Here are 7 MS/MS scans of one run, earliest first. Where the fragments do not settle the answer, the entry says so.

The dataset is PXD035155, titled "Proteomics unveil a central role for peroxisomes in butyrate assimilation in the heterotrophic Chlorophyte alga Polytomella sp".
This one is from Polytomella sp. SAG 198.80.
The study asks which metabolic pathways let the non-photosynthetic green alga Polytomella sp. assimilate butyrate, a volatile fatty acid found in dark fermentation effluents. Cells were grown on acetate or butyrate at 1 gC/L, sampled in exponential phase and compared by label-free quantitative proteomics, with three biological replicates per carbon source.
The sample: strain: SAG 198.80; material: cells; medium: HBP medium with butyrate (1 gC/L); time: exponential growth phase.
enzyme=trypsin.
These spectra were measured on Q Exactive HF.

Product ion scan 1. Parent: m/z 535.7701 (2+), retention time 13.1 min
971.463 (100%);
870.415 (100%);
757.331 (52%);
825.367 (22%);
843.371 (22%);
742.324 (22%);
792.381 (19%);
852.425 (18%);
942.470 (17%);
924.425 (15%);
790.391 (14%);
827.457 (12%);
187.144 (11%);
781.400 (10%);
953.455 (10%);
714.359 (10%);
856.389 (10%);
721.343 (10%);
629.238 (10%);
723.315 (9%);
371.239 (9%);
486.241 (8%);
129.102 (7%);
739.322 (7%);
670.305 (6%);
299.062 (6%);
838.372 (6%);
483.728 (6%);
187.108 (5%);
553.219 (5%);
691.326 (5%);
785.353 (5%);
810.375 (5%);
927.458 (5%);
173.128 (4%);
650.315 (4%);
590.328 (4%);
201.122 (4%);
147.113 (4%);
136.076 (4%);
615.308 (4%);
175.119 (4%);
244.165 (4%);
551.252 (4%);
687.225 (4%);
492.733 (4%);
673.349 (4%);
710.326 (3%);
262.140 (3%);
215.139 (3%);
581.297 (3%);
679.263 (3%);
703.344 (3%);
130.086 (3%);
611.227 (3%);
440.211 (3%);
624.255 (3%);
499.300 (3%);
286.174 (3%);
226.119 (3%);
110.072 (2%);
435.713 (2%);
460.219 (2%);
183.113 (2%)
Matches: no reliable match

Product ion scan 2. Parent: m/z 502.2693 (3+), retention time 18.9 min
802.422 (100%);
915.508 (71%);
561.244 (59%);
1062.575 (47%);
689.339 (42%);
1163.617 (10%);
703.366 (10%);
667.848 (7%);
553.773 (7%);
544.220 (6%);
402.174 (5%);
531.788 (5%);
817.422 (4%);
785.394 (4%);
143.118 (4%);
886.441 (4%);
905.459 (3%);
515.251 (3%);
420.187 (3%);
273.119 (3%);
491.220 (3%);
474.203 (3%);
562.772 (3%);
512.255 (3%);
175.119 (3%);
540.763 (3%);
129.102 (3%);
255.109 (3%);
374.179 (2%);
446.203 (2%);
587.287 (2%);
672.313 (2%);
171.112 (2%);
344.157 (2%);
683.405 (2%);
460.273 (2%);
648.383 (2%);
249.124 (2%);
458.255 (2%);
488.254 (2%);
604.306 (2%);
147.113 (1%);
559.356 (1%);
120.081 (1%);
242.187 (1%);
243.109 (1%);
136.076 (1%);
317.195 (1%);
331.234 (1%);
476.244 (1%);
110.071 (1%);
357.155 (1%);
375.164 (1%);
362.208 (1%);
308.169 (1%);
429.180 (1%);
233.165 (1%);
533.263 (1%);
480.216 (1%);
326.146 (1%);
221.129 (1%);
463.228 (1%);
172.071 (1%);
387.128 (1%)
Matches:
1. VAGNTFILKPC(+57.02)ER, 99%
Fragment matches:
802.422 (100%) "y6+";
915.508 (71%) "y7+";
561.244 (59%) "y4+";
1062.575 (47%) "y8+";
689.339 (42%) "y5+";
1163.617 (10%) "y9+";
703.366 (10%) "unknown";
667.848 (7%) "y11++";
553.773 (7%) "unknown";
544.220 (6%) "y4-NH3+";
402.174 (5%) "unknown";
531.788 (5%) "y8++";
817.422 (4%) "unknown";
785.394 (4%) "y6-NH3+";
143.118 (4%) "a2+";
886.441 (4%) "unknown";
905.459 (3%) "unknown";
515.251 (3%) "unknown";
420.187 (3%) "internal-GNTF";
273.119 (3%) "internal-GNT";
491.220 (3%) "unknown";
474.203 (3%) "unknown";
562.772 (3%) "unknown";
512.255 (3%) "unknown";
175.119 (3%) "y1+";
540.763 (3%) "unknown";
129.102 (3%) "unknown";
255.109 (3%) "internal-GNT-H2O";
374.179 (2%) "unknown";
446.203 (2%) "unknown";
587.287 (2%) "unknown";
672.313 (2%) "y5-NH3+";
171.112 (2%) "b2+";
344.157 (2%) "internal-AGNT";
683.405 (2%) "unknown";
460.273 (2%) "unknown";
648.383 (2%) "unknown";
249.124 (2%) "internal-TF";
458.255 (2%) "y7++";
488.254 (2%) "unknown";
604.306 (2%) "unknown";
147.113 (1%) "unknown";
559.356 (1%) "unknown";
120.081 (1%) "Imm-F";
242.187 (1%) "internal-LK";
243.109 (1%) "internal-AGN";
136.076 (1%) "unknown";
317.195 (1%) "unknown";
331.234 (1%) "unknown";
476.244 (1%) "unknown";
110.071 (1%) "unknown";
357.155 (1%) "unknown";
375.164 (1%) "unknown";
362.208 (1%) "internal-TFI";
308.169 (1%) "unknown";
429.180 (1%) "unknown";
233.165 (1%) "unknown";
533.263 (1%) "unknown";
480.216 (1%) "unknown";
326.146 (1%) "unknown";
221.129 (1%) "internal-TF-CO";
463.228 (1%) "unknown";
172.071 (1%) "internal-GN";
387.128 (1%) "unknown"

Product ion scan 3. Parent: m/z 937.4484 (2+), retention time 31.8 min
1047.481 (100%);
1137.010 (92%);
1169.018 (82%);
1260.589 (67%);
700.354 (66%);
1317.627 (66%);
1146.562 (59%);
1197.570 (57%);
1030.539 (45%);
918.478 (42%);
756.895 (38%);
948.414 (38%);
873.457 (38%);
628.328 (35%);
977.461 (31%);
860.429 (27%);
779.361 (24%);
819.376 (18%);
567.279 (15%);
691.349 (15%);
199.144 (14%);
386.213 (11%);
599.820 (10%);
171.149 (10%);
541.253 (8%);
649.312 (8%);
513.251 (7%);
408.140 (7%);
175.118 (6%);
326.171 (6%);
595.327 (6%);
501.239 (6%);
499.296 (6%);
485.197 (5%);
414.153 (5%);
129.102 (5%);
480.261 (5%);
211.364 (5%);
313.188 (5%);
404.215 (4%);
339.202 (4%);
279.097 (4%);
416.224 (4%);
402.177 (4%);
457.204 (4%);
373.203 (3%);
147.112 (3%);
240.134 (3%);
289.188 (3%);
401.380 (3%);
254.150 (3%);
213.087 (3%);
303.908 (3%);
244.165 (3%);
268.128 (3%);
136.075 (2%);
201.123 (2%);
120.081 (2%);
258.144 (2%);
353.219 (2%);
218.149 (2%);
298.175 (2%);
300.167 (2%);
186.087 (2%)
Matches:
1. NAPDITNVVEAC(+57.02)NLEGR at M+2, 70%
Fragment matches:
1047.481 (100%) "y9+";
1137.010 (92%) "unknown";
1169.018 (82%) "unknown";
1260.589 (67%) "y11+";
700.354 (66%) "unknown";
1317.627 (66%) "unknown";
1146.562 (59%) "y10+";
1197.570 (57%) "unknown";
1030.539 (45%) "unknown";
918.478 (42%) "unknown";
756.895 (38%) "unknown";
948.414 (38%) "y8+";
873.457 (38%) "unknown";
628.328 (35%) "unknown";
977.461 (31%) "unknown";
860.429 (27%) "unknown";
779.361 (24%) "unknown";
819.376 (18%) "y7+";
567.279 (15%) "unknown";
691.349 (15%) "unknown";
199.144 (14%) "unknown";
386.213 (11%) "unknown";
599.820 (10%) "unknown";
171.149 (10%) "unknown";
541.253 (8%) "unknown";
649.312 (8%) "unknown";
513.251 (7%) "unknown";
408.140 (7%) "unknown";
175.118 (6%) "y1+";
326.171 (6%) "internal-PDI";
595.327 (6%) "unknown";
501.239 (6%) "unknown";
499.296 (6%) "unknown";
485.197 (5%) "unknown";
414.153 (5%) "unknown";
129.102 (5%) "unknown";
480.261 (5%) "unknown";
211.364 (5%) "unknown";
313.188 (5%) "internal-NVV";
404.215 (4%) "unknown";
339.202 (4%) "unknown";
279.097 (4%) "unknown";
416.224 (4%) "unknown";
402.177 (4%) "unknown";
457.204 (4%) "unknown";
373.203 (3%) "unknown";
147.112 (3%) "unknown";
240.134 (3%) "unknown";
289.188 (3%) "unknown";
401.380 (3%) "unknown";
254.150 (3%) "unknown";
213.087 (3%) "unknown";
303.908 (3%) "unknown";
244.165 (3%) "unknown";
268.128 (3%) "unknown";
136.075 (2%) "unknown";
201.123 (2%) "unknown";
120.081 (2%) "unknown";
258.144 (2%) "unknown";
353.219 (2%) "unknown";
218.149 (2%) "unknown";
298.175 (2%) "unknown";
300.167 (2%) "unknown";
186.087 (2%) "b2+"

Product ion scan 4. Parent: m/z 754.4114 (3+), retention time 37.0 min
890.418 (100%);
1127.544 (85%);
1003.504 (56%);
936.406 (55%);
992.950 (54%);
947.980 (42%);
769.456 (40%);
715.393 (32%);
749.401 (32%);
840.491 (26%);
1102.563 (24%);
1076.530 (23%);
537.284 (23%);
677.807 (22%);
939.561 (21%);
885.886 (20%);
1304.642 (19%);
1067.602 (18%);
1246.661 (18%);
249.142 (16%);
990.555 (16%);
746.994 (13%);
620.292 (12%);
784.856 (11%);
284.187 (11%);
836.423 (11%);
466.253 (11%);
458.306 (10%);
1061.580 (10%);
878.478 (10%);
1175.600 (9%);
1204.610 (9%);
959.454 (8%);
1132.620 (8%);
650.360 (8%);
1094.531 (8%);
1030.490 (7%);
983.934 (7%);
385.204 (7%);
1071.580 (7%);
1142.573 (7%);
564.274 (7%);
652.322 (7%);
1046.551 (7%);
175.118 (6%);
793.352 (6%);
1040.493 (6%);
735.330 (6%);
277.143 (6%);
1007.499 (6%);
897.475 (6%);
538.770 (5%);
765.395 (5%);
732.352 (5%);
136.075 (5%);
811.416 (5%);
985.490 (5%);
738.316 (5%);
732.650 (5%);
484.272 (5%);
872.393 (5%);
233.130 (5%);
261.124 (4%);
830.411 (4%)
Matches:
1. LASHQLVEESVQVAPVDGILR at M+1, 98%
Fragment matches:
890.418 (100%) "unknown";
1127.544 (85%) "unknown";
1003.504 (56%) "unknown";
936.406 (55%) "unknown";
992.950 (54%) "unknown";
947.980 (42%) "unknown";
769.456 (40%) "y7+";
715.393 (32%) "unknown";
749.401 (32%) "unknown";
840.491 (26%) "y8+";
1102.563 (24%) "unknown";
1076.530 (23%) "b10-H2O+";
537.284 (23%) "b5+";
677.807 (22%) "unknown";
939.561 (21%) "y9+";
885.886 (20%) "unknown";
1304.642 (19%) "b12-NH3+";
1067.602 (18%) "y10+";
1246.661 (18%) "unknown";
249.142 (16%) "unknown";
990.555 (16%) "unknown";
746.994 (13%) "unknown";
620.292 (12%) "unknown";
784.856 (11%) "unknown";
284.187 (11%) "unknown";
836.423 (11%) "unknown";
466.253 (11%) "unknown";
458.306 (10%) "y4+";
1061.580 (10%) "unknown";
878.478 (10%) "b8+";
1175.600 (9%) "b11-H2O+";
1204.610 (9%) "unknown";
959.454 (8%) "unknown";
1132.620 (8%) "unknown";
650.360 (8%) "b6+";
1094.531 (8%) "b10+";
1030.490 (7%) "unknown";
983.934 (7%) "unknown";
385.204 (7%) "internal-VDGI";
1071.580 (7%) "unknown";
1142.573 (7%) "unknown";
564.274 (7%) "unknown";
652.322 (7%) "unknown";
1046.551 (7%) "unknown";
175.118 (6%) "y1+";
793.352 (6%) "unknown";
1040.493 (6%) "unknown";
735.330 (6%) "unknown";
277.143 (6%) "unknown";
1007.499 (6%) "b9+";
897.475 (6%) "unknown";
538.770 (5%) "b10-H2O++";
765.395 (5%) "unknown";
732.352 (5%) "unknown";
136.075 (5%) "unknown";
811.416 (5%) "unknown";
985.490 (5%) "unknown";
738.316 (5%) "unknown";
732.650 (5%) "unknown";
484.272 (5%) "unknown";
872.393 (5%) "unknown";
233.130 (5%) "unknown";
261.124 (4%) "unknown";
830.411 (4%) "unknown"

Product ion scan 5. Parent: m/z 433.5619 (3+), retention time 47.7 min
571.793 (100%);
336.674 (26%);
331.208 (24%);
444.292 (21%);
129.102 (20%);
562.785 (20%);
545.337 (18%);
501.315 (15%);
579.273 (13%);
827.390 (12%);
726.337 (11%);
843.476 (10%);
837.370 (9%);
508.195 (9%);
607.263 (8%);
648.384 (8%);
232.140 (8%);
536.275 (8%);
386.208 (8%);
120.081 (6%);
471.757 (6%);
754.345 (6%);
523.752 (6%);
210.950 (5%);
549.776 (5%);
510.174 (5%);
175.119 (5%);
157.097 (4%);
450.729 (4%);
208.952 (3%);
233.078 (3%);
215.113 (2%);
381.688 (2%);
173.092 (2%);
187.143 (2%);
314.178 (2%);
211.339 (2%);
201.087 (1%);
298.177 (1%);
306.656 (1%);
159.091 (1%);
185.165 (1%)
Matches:
1. GVAEEVFTLVGR with a sodium ion in place of a proton (+21.982 Da); the site is not settled, 90%
Fragment matches:
571.793 (100%) "y10++";
336.674 (26%) "unknown";
331.208 (24%) "y3+";
444.292 (21%) "y4+";
129.102 (20%) "a2+";
562.785 (20%) "y10-H2O++";
545.337 (18%) "y5+";
501.315 (15%) "unknown";
579.273 (13%) "a6+";
827.390 (12%) "unknown";
726.337 (11%) "unknown";
843.476 (10%) "unknown";
837.370 (9%) "b8-H2O+";
508.195 (9%) "b5+";
607.263 (8%) "b6+";
648.384 (8%) "unknown";
232.140 (8%) "y2+";
536.275 (8%) "y9++";
386.208 (8%) "unknown";
120.081 (6%) "Imm-F";
471.757 (6%) "y8++";
754.345 (6%) "unknown";
523.752 (6%) "unknown";
210.950 (5%) "unknown";
549.776 (5%) "unknown";
510.174 (5%) "unknown";
175.119 (5%) "y1+";
157.097 (4%) "b2+";
450.729 (4%) "unknown";
208.952 (3%) "unknown";
233.078 (3%) "unknown";
215.113 (2%) "y2-NH3+";
381.688 (2%) "unknown";
173.092 (2%) "internal-AE-CO";
187.143 (2%) "unknown";
314.178 (2%) "y3-NH3+";
211.339 (2%) "unknown";
201.087 (1%) "internal-AE";
298.177 (1%) "unknown";
306.656 (1%) "unknown";
159.091 (1%) "unknown";
185.165 (1%) "unknown"

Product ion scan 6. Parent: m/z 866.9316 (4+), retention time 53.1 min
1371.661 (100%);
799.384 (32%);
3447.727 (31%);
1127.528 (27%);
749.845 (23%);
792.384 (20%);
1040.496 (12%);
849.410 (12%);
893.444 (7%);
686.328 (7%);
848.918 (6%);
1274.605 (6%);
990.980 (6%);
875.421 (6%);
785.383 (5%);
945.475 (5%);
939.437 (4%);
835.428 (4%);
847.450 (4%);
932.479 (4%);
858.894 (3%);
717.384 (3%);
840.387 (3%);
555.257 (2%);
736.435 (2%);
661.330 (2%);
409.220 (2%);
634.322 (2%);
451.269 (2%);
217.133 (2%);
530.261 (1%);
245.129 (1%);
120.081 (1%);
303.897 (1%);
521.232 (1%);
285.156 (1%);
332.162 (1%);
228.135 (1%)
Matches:
1. TSTHQNKN(+0.98)GGSSGLQVVVQGIPFSFTPEDLYR, 70%
2. TSTHQN(+0.98)KNGGSSGLQVVVQGIPFSFTPEDLYR, 15%
Fragment matches under the best match:
1371.661 (100%) "y11+";
799.384 (32%) "b16++";
3447.727 (31%) "unknown";
1127.528 (27%) "y9+";
749.845 (23%) "b15++";
792.384 (20%) "y6+";
1040.496 (12%) "y8+";
849.410 (12%) "unknown";
893.444 (7%) "y7+";
686.328 (7%) "y11++";
848.918 (6%) "b17++";
1274.605 (6%) "y10+";
990.980 (6%) "b20++";
875.421 (6%) "y7-H2O+";
785.383 (5%) "unknown";
945.475 (5%) "unknown";
939.437 (4%) "unknown";
835.428 (4%) "y14++";
847.450 (4%) "unknown";
932.479 (4%) "unknown";
858.894 (3%) "unknown";
717.384 (3%) "unknown";
840.387 (3%) "b17-NH3++";
555.257 (2%) "b5+";
736.435 (2%) "unknown";
661.330 (2%) "unknown";
409.220 (2%) "unknown";
634.322 (2%) "unknown";
451.269 (2%) "y3+";
217.133 (2%) "internal-PF-CO";
530.261 (1%) "unknown";
245.129 (1%) "internal-PF";
120.081 (1%) "Imm-F";
303.897 (1%) "unknown";
521.232 (1%) "unknown";
285.156 (1%) "internal-VQG";
332.162 (1%) "internal-PFS";
228.135 (1%) "internal-QV"

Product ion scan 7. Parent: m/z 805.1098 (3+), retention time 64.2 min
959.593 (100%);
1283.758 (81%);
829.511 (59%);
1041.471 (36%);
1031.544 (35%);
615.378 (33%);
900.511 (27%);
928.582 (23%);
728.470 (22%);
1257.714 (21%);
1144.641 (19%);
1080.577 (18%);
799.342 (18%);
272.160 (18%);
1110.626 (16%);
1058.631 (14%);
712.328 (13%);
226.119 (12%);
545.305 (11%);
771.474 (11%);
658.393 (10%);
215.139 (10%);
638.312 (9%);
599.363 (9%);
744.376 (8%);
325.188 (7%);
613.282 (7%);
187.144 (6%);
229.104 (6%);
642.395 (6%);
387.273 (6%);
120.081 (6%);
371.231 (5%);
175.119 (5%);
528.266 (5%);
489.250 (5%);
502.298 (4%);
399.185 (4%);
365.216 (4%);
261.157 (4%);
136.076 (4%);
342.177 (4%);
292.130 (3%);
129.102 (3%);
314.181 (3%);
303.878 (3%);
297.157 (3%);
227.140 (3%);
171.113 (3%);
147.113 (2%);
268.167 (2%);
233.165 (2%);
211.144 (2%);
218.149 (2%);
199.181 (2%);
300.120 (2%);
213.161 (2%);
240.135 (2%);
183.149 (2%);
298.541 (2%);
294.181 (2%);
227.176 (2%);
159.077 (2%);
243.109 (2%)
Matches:
1. SALVPIGEGSEEIEAVTIIDVLR at M+3, 90%
Fragment matches:
959.593 (100%) "unknown";
1283.758 (81%) "unknown";
829.511 (59%) "y7+";
1041.471 (36%) "unknown";
1031.544 (35%) "unknown";
615.378 (33%) "y5+";
900.511 (27%) "unknown";
928.582 (23%) "y8+";
728.470 (22%) "y6+";
1257.714 (21%) "unknown";
1144.641 (19%) "unknown";
1080.577 (18%) "unknown";
799.342 (18%) "unknown";
272.160 (18%) "b3+";
1110.626 (16%) "unknown";
1058.631 (14%) "unknown";
712.328 (13%) "unknown";
226.119 (12%) "unknown";
545.305 (11%) "unknown";
771.474 (11%) "unknown";
658.393 (10%) "unknown";
215.139 (10%) "unknown";
638.312 (9%) "unknown";
599.363 (9%) "unknown";
744.376 (8%) "unknown";
325.188 (7%) "unknown";
613.282 (7%) "unknown";
187.144 (6%) "unknown";
229.104 (6%) "unknown";
642.395 (6%) "unknown";
387.273 (6%) "y3+";
120.081 (6%) "unknown";
371.231 (5%) "b4+";
175.119 (5%) "y1+";
528.266 (5%) "unknown";
489.250 (5%) "unknown";
502.298 (4%) "y4+";
399.185 (4%) "unknown";
365.216 (4%) "unknown";
261.157 (4%) "unknown";
136.076 (4%) "unknown";
342.177 (4%) "unknown";
292.130 (3%) "unknown";
129.102 (3%) "unknown";
314.181 (3%) "unknown";
303.878 (3%) "unknown";
297.157 (3%) "unknown";
227.140 (3%) "unknown";
171.113 (3%) "unknown";
147.113 (2%) "unknown";
268.167 (2%) "internal-PIG";
233.165 (2%) "unknown";
211.144 (2%) "unknown";
218.149 (2%) "unknown";
199.181 (2%) "unknown";
300.120 (2%) "unknown";
213.161 (2%) "unknown";
240.135 (2%) "unknown";
183.149 (2%) "unknown";
298.541 (2%) "unknown";
294.181 (2%) "unknown";
227.176 (2%) "unknown";
159.077 (2%) "b2+";
243.109 (2%) "unknown"